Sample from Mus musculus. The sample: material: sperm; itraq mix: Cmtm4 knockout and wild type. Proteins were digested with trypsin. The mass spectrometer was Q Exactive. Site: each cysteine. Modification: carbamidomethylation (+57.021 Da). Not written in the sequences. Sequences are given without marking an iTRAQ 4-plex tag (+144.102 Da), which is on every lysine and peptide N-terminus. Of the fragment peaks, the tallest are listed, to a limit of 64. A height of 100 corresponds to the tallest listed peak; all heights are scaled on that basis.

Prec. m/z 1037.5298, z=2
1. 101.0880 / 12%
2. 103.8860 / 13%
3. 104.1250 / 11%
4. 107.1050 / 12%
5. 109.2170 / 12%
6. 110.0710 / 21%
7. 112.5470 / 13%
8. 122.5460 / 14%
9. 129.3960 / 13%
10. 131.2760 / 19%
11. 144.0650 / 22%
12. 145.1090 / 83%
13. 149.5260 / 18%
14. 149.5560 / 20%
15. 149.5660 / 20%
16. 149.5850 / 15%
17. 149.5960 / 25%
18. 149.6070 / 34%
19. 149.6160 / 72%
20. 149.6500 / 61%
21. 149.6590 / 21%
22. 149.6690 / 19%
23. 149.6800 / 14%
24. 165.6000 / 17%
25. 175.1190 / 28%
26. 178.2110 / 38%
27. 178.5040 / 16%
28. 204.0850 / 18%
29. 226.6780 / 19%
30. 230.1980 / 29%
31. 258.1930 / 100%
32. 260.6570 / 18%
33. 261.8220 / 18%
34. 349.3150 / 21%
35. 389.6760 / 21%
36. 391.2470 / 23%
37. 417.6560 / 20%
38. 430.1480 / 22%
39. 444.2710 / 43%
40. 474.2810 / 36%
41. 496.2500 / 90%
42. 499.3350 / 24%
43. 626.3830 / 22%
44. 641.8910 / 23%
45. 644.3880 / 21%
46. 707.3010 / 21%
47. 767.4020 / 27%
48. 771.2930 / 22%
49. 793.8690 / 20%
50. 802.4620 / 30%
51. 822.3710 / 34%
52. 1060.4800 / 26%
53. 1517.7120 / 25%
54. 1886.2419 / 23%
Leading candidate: LWISPSSVHTPNDAYSR - very high
Modified residues: only the fixed ones
Molecular formula: C90[13C]3H140N25[15N]O28
Theoretical neutral mass: 2073.0401 Da
Bonds covered: 7 of 16
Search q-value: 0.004
Measured neutral mass: 2073.045 Da
Residues the ladder does not order: I3-S4, P5-V8, H9-T10, P11-D13, A14-S16
Labelled peaks:
110.0710: imm. H
145.1090: tag ion
175.1190: y1
230.1980: a1
258.1930: b1
444.2710: b2
496.2500: y4
626.3830: b4-H2O
644.3880: b4
822.3710: y7
1060.4800: y9